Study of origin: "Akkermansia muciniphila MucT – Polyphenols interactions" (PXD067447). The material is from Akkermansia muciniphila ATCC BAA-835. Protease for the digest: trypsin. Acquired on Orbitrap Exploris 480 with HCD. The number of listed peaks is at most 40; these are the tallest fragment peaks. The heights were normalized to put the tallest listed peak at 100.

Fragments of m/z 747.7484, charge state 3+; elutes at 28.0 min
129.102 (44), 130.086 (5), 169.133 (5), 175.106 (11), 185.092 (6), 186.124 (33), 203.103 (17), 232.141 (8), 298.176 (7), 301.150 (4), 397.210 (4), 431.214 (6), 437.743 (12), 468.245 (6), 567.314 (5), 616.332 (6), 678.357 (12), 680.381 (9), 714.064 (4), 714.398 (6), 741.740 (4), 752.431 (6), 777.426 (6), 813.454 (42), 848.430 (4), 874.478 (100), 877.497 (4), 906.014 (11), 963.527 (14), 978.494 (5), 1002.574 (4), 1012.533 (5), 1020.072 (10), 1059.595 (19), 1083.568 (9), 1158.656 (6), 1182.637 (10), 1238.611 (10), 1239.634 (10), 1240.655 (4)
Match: TTLDGKPVAEAVGKPVGFLEGR
Posterior probability: 99%
Modified residues: none
Elemental formula: C100H165N27O31
Calculated mass: 2240.2165 Da
Precursor mass error: +3.1 ppm
From protein: Trigger factor (tig, B2UQZ3)
Location: 170-191
Protein's organism: Akkermansia muciniphila
Stretches of unproven order: P7-E10, G17-E20, G21-R22
Fragment annotation: 175.106 -> a2, 185.092 -> b2-H2O, 186.124 -> GK internal, 203.103 -> b2, 232.141 -> y2, 298.176 -> b3-H2O, 301.150 -> DGK internal, 397.210 -> PVAE internal, 431.214 -> b4, 437.743 -> y8²⁺, 468.245 -> PVAEA internal, 567.314 -> PVAEAV internal, 616.332 -> b6, 678.357 -> y6, 680.381 -> y20³⁺, 714.064 -> y21³⁺, 714.398 -> y21³⁺ 13C, 741.740 -> parent-H2O³⁺, 777.426 -> y7, 813.454 -> y16²⁺, 874.478 -> y8, 877.497 -> y17²⁺, 906.014 -> y18²⁺, 963.527 -> y19²⁺, 1002.574 -> y9, 1012.533 -> b10, 1020.072 -> y20²⁺, 1059.595 -> y10, 1083.568 -> b11, 1158.656 -> y11, 1182.637 -> b12